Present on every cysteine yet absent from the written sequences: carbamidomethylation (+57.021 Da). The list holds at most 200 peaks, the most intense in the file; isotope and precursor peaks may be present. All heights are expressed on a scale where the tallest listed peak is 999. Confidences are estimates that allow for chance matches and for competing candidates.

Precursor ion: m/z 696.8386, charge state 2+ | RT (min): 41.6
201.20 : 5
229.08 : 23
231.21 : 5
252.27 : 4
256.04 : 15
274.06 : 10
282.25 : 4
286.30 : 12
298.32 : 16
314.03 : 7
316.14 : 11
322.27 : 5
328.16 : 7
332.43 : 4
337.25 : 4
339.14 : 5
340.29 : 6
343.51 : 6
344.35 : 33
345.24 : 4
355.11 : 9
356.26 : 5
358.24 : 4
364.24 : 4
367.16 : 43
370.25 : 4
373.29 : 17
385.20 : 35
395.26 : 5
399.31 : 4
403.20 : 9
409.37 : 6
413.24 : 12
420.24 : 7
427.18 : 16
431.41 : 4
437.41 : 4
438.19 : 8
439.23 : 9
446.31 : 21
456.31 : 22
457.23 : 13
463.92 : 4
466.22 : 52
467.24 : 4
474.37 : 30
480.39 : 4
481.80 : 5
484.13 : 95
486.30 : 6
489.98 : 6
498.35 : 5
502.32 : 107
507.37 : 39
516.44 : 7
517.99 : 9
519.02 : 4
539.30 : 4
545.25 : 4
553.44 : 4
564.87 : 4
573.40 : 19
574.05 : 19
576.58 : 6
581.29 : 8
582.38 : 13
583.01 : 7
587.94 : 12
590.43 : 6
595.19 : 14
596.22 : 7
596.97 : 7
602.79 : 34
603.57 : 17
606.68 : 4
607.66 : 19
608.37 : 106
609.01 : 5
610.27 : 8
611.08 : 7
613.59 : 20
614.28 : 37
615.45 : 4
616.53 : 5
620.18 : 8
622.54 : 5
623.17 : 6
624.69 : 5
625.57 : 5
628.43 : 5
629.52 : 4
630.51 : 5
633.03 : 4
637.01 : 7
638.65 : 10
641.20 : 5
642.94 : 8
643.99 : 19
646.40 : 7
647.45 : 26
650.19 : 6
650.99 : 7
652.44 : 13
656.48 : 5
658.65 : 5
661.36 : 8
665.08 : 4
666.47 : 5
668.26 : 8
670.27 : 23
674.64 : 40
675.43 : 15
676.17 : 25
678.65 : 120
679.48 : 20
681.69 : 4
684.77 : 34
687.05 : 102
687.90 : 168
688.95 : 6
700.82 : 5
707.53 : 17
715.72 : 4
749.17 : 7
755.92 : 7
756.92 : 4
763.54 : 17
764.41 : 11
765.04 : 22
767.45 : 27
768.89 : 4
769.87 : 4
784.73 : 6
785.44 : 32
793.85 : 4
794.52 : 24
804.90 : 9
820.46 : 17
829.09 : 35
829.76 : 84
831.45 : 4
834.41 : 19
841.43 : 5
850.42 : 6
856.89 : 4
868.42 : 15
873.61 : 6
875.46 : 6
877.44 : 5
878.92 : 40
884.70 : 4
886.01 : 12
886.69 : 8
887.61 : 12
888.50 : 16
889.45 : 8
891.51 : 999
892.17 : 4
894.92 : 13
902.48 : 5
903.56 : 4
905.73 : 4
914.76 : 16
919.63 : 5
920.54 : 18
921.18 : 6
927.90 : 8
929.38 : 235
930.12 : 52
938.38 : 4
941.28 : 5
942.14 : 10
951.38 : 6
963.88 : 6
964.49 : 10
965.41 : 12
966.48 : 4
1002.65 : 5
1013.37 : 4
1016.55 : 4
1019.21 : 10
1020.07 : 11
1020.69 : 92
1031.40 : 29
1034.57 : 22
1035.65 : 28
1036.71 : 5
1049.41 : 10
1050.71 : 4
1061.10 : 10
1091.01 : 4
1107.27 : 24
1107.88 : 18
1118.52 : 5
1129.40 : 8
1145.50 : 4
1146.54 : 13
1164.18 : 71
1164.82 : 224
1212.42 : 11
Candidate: VEGSEPSVTYYR[Label:13C(6)]
Match confidence: firm
Modifications: a heavy SILAC label on R12; Calculated monoisotopic mass: 1391.6664 Da; Cleavages seen: 8 of 11; Source protein: Cytochrome b5 type B (Cyb5b, Q9CQX2); Location: 13-24; Species: Mus musculus
Peak identities: 229.08 b(2); 344.35 y(2); 446.31 y(7)^2+; 474.37 a(5); 502.32 b(5); 507.37 y(3); 608.37 y(4); 647.45 y(11)^2+; 687.90 precursor-H2O^2+; 767.45 b(8)-H2O; 785.44 b(8); 794.52 y(6); 891.51 y(7); 1020.69 y(8); 1164.82 y(10)

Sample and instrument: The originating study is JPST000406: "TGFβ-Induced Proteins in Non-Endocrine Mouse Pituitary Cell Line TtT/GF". Sample species: Mus musculus. Conditions of this sample: strain: TtT/GF; material: cultured cells; silac mix: vehicle (light) and TGFβ (heavy); fraction: fraction 3. The proteins had been digested by trypsin. Acquired on LTQ Orbitrap. The fragment scans are low resolution (about ±0.5 m/z).